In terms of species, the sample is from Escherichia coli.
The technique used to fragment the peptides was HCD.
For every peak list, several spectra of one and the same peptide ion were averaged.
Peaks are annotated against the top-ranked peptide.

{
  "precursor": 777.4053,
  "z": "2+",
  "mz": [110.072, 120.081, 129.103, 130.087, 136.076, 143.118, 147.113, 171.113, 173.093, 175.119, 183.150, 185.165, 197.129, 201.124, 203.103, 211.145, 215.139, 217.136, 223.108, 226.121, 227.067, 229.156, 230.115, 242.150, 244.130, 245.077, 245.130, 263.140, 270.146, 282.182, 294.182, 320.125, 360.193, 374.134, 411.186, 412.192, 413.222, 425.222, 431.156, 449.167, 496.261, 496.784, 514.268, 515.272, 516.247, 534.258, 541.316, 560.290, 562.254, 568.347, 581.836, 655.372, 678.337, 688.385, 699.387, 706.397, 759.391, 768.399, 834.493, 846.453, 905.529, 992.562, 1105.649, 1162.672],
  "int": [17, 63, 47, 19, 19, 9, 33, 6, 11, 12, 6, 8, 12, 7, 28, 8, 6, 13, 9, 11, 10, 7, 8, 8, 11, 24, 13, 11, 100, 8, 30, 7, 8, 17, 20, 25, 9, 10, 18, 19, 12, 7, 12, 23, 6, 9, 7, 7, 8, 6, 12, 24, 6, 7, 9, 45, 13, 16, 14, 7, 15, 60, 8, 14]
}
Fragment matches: 120.081 [imm F] | 992.562 [y9] | 129.103 [y1-H2O] | 706.397 [y6] | 147.113 [y1] | 294.182 [y2] | 655.372 [y12^2] | 245.077 [b2] | 130.087 [y1-NH3] | 449.167 [b4] | 431.156 [b4-H2O] | 374.134 [b3-H2O] | 768.399 [parent-H2O^2] | 905.529 [y8] | 1162.672 [y11] | 834.493 [y7] | 496.261 [y4] | 581.836 [y11^2] | 425.222 [y3] | 227.067 [b2-H2O] | 534.258 [a5] | 143.118 [internal GI-CO] | 413.222 [internal PIAM] | 211.145 [internal PI] | 1105.649 [y10] | 282.182 [internal PIA] | 562.254 [b5] | 496.784 [y9^2] | 201.124 [internal IS] | 320.125 [internal DFG] | 560.290 [internal PIAMF] | 171.113 [internal GI] | 183.150 [internal PI-CO]
Peptide call: EDFGISAKPIAMFK
Match confidence: very strong
Other contenders: none found
Elemental formula: C72H112N16O20S
Theoretical neutral mass: 1552.7960 Da
Explained intensity: 57%
Backbone bonds with an ion: 11 of 13